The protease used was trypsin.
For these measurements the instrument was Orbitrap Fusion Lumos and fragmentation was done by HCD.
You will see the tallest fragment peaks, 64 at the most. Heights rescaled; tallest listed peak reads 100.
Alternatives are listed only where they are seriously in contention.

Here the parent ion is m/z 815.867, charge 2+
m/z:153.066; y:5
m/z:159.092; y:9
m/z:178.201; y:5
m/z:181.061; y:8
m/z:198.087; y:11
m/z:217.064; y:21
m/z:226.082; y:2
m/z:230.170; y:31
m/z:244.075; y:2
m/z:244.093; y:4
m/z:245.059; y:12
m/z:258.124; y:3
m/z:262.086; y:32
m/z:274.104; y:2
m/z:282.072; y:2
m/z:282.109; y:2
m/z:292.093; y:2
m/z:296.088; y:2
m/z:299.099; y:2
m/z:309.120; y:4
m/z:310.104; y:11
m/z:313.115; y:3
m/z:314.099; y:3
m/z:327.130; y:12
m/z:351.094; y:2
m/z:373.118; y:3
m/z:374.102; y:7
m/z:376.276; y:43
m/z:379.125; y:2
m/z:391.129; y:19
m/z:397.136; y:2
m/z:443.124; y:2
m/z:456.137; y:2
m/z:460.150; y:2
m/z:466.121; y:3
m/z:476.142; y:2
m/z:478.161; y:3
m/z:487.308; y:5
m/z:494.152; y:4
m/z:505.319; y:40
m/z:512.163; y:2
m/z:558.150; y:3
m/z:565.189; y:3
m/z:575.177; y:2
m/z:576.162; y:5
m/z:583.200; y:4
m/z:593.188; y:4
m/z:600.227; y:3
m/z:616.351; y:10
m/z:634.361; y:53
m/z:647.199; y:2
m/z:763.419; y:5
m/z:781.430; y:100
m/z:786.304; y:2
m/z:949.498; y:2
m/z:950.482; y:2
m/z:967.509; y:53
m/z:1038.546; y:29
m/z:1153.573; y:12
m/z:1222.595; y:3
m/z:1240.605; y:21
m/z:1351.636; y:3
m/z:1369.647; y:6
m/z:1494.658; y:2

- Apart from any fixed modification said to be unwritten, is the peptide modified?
  Yes, modified as follows: oxidation on M1 and a TMT 6/10/11-plex tag on K11.

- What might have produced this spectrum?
  M(ox)NESDAWFEEK(tmt) [99%]

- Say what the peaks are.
  376.276,y1
505.319,y2
634.361,y3
781.430,y4
967.509,y5
1038.546,y6
1153.573,y7
1240.605,y8
1369.647,y9
262.086,b2
391.129,b3
478.161,b4
593.188,b5
487.308,y2-H2O
616.351,y3-H2O
763.419,y4-H2O
949.498,y5-H2O
950.482,y5-NH3
1222.595,y8-H2O
1351.636,y9-H2O
198.087,b2-CH4SO
244.075,b2-H2O
245.059,b2-NH3
327.130,b3-CH4SO
373.118,b3-H2O
374.102,b3-NH3
460.150,b4-H2O
575.177,b5-H2O
576.162,b5-NH3
600.227,b6-CH4SO
647.199,b6-NH3
786.304,b7-CH4SO
565.189,a5
226.082,int NE-H2O
244.093,int NE
258.124,int AW
274.104,int SDA
159.092,W immonium
230.170,whole tag

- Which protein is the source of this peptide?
  Sorting nexin-2 (Snx2, Q9CWK8), residues 299 to 309.

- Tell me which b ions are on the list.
  b2, b3, b4 and b5.

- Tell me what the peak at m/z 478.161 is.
  m/z 478.161 corresponds to b4, i.e. the first 4 residues (MNES), charge 1+.